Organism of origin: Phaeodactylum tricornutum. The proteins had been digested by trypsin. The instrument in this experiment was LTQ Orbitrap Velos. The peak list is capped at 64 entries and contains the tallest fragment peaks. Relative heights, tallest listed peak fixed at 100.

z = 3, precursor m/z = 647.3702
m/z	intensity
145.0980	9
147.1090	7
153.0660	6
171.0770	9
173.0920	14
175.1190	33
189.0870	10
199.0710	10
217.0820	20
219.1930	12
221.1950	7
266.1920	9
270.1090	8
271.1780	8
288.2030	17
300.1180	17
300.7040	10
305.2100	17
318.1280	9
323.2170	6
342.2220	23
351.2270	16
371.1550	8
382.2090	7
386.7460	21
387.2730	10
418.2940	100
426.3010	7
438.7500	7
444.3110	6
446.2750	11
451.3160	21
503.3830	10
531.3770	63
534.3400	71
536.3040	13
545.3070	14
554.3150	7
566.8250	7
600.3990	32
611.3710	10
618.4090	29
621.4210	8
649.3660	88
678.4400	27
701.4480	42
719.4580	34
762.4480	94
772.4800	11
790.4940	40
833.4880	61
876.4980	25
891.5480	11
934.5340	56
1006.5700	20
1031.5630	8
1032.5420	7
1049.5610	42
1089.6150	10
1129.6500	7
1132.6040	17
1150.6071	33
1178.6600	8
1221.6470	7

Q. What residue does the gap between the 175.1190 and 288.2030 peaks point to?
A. Measured gap 113.0840 versus residue mass 113.0841: a match to leucine or isoleucine (L/I).

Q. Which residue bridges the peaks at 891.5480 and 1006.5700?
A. It works out to 115.0220, which fits aspartate (D) (residue mass 115.0269).

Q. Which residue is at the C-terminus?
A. Arginine (R).

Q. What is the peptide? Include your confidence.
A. [iTRAQ8plex]-LLSTATDTALDFVLR [99%]

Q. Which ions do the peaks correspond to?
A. y1+ 175.1190; y2+ 288.2030; y3+ 387.2730; y4+ 534.3400; y5+ 649.3660; y6+ 762.4480; y7+ 833.4880; y8+ 934.5340; y9+ 1049.5610; y10+ 1150.6071; y11+ 1221.6470; b1+ 418.2940; b2+ 531.3770; b3+ 618.4090; b4+ 719.4580; b5+ 790.4940; b6+ 891.5480; b7+ 1006.5700; b9+ 1178.6600; y2-NH3+ 271.1780; y9-H2O+ 1031.5630; y9-NH3+ 1032.5420; y10-H2O+ 1132.6040; b3-H2O+ 600.3990; b4-H2O+ 701.4480; b5-H2O+ 772.4800; b8-H2O+ 1089.6150; a2+ 503.3830; TA-CO internal 145.0980; ST-H2O internal 171.0770; TA internal 173.0920; ST internal 189.0870; TD-H2O internal 199.0710; TD internal 217.0820; TDT-H2O internal 300.1180; TDT internal 318.1280; tag ion 305.2100

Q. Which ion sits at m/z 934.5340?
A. What appears at m/z 934.5340 is y8+, namely the last 8 residues (TALDFVLR), charge 1+.

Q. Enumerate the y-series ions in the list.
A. y1, y2, y3, y4, y5, y6, y7, y8, y9, y10 and y11.